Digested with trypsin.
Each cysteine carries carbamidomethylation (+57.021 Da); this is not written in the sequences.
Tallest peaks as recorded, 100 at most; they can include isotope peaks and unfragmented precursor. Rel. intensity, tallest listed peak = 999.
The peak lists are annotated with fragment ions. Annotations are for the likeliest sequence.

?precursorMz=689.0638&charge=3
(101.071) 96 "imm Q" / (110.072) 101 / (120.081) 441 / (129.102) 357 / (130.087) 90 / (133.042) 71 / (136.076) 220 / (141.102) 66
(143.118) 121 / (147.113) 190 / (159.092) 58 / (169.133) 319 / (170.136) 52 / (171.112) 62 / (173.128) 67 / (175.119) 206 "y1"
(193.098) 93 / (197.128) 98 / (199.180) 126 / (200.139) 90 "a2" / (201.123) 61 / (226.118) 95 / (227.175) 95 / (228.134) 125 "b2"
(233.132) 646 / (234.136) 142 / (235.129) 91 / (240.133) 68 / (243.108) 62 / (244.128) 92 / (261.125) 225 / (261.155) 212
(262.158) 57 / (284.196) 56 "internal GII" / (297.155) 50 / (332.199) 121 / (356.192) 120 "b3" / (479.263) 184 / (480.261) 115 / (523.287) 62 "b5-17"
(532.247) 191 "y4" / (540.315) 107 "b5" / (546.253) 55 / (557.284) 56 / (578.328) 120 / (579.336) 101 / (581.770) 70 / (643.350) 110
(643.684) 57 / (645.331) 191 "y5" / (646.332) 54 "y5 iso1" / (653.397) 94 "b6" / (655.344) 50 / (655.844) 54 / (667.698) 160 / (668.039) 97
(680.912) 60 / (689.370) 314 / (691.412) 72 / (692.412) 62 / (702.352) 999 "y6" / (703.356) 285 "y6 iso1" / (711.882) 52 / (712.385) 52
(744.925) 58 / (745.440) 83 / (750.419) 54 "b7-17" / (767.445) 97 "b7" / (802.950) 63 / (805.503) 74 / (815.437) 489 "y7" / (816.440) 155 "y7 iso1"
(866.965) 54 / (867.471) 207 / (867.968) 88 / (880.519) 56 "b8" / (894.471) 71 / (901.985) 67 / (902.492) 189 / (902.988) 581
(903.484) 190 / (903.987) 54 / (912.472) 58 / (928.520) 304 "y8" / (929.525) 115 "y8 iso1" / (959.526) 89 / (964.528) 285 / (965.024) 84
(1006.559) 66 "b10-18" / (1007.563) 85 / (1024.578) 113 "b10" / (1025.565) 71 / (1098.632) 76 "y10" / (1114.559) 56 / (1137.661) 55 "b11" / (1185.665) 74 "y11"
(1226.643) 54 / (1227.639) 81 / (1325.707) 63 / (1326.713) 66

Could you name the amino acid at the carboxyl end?
R (arginine).

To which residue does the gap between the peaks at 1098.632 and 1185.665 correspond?
Measured gap 87.033 versus residue mass 87.032: a match to serine (S).

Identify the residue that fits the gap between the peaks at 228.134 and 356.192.
The distance between the peaks is 128.058, which fits the residue mass of glutamine (Q), 128.059.

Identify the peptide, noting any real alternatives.
1) LNQLAINLSGIILGINQDR (prob. 99%)

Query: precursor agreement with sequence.
That is an error of +0.2 ppm, since the calculated m/z is 689.0637.